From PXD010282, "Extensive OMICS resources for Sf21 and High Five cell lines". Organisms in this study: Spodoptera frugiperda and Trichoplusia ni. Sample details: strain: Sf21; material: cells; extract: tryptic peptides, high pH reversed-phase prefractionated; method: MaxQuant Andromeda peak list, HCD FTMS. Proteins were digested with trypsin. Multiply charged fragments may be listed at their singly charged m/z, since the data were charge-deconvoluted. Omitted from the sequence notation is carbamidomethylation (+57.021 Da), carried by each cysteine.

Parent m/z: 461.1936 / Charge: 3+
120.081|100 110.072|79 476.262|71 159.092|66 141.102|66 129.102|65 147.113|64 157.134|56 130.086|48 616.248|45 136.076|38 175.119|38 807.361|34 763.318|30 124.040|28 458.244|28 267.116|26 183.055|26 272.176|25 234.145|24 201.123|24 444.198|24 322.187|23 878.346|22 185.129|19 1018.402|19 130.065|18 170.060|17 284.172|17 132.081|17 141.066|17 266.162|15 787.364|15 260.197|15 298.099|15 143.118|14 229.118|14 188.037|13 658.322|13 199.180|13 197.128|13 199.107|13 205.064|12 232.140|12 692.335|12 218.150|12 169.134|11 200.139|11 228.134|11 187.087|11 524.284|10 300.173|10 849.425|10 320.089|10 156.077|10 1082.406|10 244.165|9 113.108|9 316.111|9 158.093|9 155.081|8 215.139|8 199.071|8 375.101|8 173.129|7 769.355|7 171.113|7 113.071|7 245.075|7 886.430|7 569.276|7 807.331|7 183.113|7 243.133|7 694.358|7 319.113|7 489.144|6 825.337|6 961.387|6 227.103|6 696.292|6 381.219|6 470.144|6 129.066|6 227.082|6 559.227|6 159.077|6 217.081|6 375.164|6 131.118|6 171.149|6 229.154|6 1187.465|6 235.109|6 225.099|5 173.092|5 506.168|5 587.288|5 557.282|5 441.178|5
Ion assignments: y1 = 147.113; y2 = 284.172; y3 = 444.198; y4 = 559.227; y5 = 616.248; y6 = 763.318; y7 = 878.346; y9 = 1082.406; b2 = 300.173; y1-18 = 129.102; y1-17 = 130.086; y2-18 = 266.162; y8-64 = 961.387; y9-64 = 1018.402; a2 = 272.176; internal GM(ox)D = 320.089; internal GDCH = 470.144; internal WGM(ox)D = 506.168; imm. H = 110.072; imm. F = 120.081; imm. W = 159.092
Best match: IWGM(ox)DFGDCHK
Match confidence: 0.98
Error: -0.1 ppm
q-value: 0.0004
Order not fixed by the main ion series: I1-W2, G3-M4